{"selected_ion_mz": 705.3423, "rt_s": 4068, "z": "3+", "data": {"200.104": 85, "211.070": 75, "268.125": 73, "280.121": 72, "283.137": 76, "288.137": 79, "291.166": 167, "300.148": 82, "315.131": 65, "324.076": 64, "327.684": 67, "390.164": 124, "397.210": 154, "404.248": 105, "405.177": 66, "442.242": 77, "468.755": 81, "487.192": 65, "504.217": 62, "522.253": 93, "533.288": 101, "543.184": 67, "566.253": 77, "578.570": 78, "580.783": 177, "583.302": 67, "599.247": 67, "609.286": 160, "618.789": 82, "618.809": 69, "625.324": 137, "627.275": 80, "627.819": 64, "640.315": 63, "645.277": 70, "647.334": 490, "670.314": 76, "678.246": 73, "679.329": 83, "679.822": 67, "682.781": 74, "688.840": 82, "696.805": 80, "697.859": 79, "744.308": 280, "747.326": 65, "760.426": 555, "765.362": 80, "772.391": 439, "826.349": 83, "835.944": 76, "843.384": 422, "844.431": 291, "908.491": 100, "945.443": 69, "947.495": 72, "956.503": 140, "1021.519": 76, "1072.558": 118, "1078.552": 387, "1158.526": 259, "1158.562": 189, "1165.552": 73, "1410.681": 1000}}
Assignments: 397.210 -> y3 +YSK | 625.324 -> y5 +VE | 772.391 -> y6 +F | 956.503 -> y8 +IA | 1158.562 -> y10 +SD | 744.308 -> b6 | 843.384 -> b7 +V | 522.253 -> b9^2+ +IS | 1158.526 -> b10 +D | 627.819 -> y11-NH3^2+ | 826.349 -> b7-NH3
Shortlist:
1) NNEKEEVISDIAFVEYSK (probable, 90%)
PTMs: none; Chemical formula: C93H144N22O34; Error: -7.8 ppm; Share of listed intensity explained: 25%; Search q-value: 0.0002; Precursor neutral mass: 2113.005 Da

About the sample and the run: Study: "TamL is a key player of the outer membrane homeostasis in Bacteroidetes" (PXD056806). The specimen is from Flavobacterium johnsoniae. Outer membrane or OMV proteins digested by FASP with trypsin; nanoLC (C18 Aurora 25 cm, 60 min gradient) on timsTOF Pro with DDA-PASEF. The sample: medium: CYE medium. Digestion was done with trypsin. Mass spectrometer: timsTOF Pro.